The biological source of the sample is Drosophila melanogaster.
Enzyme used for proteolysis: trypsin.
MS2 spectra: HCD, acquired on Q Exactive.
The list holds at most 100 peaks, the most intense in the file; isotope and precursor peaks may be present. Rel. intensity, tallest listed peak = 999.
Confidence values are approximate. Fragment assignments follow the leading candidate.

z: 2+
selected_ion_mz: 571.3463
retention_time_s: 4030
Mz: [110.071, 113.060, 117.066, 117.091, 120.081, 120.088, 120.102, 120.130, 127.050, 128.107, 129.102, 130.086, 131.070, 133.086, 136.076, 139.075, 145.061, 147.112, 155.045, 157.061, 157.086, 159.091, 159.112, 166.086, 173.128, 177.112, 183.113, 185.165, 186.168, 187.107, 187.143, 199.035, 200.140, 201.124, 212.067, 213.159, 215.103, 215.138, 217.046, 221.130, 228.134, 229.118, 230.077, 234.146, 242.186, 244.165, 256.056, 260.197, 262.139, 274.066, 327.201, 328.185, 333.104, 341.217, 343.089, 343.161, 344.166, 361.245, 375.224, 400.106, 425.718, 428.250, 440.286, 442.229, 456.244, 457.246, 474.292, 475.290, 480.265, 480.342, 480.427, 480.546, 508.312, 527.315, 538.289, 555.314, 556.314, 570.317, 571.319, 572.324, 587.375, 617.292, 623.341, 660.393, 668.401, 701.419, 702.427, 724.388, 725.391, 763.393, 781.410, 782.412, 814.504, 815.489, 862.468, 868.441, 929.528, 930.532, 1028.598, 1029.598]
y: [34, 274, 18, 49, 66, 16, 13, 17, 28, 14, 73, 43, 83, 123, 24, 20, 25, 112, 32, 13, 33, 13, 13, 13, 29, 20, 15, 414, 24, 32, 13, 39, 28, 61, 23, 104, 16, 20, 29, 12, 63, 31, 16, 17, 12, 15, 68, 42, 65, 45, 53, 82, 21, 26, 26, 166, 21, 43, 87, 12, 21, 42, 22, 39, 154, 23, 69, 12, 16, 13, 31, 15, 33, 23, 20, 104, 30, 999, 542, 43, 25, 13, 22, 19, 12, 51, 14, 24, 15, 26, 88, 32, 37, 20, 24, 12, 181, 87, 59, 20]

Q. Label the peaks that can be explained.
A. 147.11 y1 +K | 262.14 y2 +D | 375.22 y3 +I | 474.29 y4 +V | 587.38 y5 +I | 701.42 y6 +N | 814.50 y7 +I | 929.53 y8 +D | 1028.60 y9 +V | 213.16 b2 +IV | 328.19 b3 +D | 555.31 b5 +IN | 668.40 b6 +I | 129.10 y1-H2O | 130.09 y1-NH3 | 538.29 b5-NH3 | 185.17 a2 | 527.32 a5 | 327.20 internal NIV | 341.22 internal INI | 343.16 internal DIN | 440.29 internal INIV | 442.23 internal VDIN | 456.24 internal DINI | 186.17 a2 13C | 344.17 internal DIN 13C | 457.25 internal DINI 13C | 475.29 y4 13C | 556.31 b5 13C | 702.43 y6 13C | 930.53 y8 13C | 1029.60 y9 13C

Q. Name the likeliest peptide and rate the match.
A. IVDINIVIDK
Est. probability: 0.99

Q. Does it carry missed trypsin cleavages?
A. The peptide contains none.

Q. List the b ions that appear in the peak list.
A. b2, b3, b5 and b6.